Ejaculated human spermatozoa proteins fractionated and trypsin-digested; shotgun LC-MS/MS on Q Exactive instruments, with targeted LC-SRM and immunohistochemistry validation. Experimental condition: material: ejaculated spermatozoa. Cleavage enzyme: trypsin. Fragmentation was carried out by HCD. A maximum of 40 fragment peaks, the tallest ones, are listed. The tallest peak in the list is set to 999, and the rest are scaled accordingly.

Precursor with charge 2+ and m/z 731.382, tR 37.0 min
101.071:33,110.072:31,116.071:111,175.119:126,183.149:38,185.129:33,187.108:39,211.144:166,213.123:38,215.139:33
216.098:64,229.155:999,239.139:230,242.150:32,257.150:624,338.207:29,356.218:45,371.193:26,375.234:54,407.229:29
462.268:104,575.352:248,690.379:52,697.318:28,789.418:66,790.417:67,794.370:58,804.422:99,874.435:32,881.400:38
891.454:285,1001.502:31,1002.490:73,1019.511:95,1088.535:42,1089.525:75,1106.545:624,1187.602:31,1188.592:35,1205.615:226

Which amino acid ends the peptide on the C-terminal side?
R, arginine.

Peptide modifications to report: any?
Yes, list acetylation on the N-terminus.

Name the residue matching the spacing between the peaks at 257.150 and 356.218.
Peak-to-peak difference 99.068; matches valine (V), residue mass 99.068.

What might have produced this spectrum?
1) (ac)-TLVSQSNDLSSLR [almost certain]

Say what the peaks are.
101.071 = imm Q, 116.071 = a1, 175.119 = y1, 187.108 = int(VS), 216.098 = int(SQ), 229.155 = a2, 239.139 = b2-H2O, 257.150 = b2, 338.207 = b3-H2O, 356.218 = b3, 375.234 = y3, 462.268 = y4, 575.352 = y5, 690.379 = y6, 804.422 = y7, 874.435 = y8-NH3, 891.454 = y8, 1001.502 = y9-H2O, 1002.490 = y9-NH3, 1019.511 = y9, 1088.535 = y10-H2O, 1089.525 = y10-NH3, 1106.545 = y10, 1187.602 = y11-H2O, 1188.592 = y11-NH3, 1205.615 = y11

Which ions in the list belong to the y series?
y1, y3, y4, y5, y6, y7, y8, y9, y10 and y11.

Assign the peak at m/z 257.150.
You are looking at b2 at m/z 257.150, which corresponds to the first 2 residues (TL), charge 1+.

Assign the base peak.
The identity of the m/z 229.155 peak is a2: the first 2 residues (TL), charge 1+, minus CO.